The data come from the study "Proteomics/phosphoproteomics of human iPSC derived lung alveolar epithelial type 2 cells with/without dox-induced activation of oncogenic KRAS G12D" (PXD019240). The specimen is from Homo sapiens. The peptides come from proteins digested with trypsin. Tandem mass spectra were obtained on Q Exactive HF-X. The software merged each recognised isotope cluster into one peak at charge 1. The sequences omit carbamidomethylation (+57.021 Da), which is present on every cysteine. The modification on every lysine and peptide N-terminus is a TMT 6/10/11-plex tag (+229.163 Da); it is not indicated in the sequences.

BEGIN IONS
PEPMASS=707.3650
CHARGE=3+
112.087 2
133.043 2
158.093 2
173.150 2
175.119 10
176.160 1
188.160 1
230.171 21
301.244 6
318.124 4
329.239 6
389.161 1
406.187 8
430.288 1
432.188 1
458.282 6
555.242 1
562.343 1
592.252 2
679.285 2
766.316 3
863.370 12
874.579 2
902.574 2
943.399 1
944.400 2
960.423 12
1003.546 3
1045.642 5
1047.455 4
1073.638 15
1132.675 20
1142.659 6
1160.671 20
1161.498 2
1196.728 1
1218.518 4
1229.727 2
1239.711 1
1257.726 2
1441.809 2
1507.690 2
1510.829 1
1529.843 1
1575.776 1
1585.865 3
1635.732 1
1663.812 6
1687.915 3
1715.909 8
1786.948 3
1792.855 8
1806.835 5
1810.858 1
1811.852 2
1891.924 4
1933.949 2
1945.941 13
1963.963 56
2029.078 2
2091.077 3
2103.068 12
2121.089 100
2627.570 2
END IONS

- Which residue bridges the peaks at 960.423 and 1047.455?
  The spacing comes out at 87.032. That corresponds to serine (S), residue mass 87.032.

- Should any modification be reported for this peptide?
  Modifications to report: none.

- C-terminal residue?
  R = arginine.

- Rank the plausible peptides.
  VESKGNSPPSSGEACR
Match confidence: near certain, 99%
Alternative assignments: none in contention

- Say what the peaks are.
  y1 (175.119), y3 (406.187), y5 (592.252), y6 (679.285), y7 (766.316), y8 (863.370), y8^2 (432.188), y9 (960.423), y10 (1047.455), y11 (1161.498), y12 (1218.518), y13 (1575.776), b1 (329.239), b2 (458.282), b4 (902.574), b6 (1073.638), b7 (1160.671), b8 (1257.726), b10 (1441.809), b12 (1585.865), y1-NH3 (158.093), y2-NH3 (318.124), y3-NH3 (389.161), y9-NH3 (943.399), b7-H2O (1142.659), b8-H2O (1239.711), b11-H2O (1510.829), a1 (301.244), a2 (430.288), a4 (874.579), a6 (1045.642), a7 (1132.675), a8 (1229.727), int PPSSGE (555.242), imm. R-NH3 (112.087), imm. C(cam) (133.043), cleaved tag (230.171)